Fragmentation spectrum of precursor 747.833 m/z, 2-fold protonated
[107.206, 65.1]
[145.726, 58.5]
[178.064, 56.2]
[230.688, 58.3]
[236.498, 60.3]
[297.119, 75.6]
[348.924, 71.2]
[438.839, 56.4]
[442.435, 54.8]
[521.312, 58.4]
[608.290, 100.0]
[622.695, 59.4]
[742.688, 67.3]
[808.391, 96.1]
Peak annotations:
- 608.290: y6
- 808.391: y8 +SL
- 297.119: b3-H2O
Interpretation: EGQENESLSDTASK
Probability correct: 0.60
Could also be: other (0.40)
Observed mass: 1493.651 Da

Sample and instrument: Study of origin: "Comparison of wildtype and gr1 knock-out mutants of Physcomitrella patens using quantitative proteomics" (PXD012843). Sample origin: Physcomitrium patens. Sample conditions: material: protonema; treatment: high light; time: 1 h; mixed genotypes: wild type background (plastid roGFP2 sensor line) and gr1 knockout. Peptides were generated by digestion with trypsin. Spectra were recorded on Q Exactive using HCD fragmentation.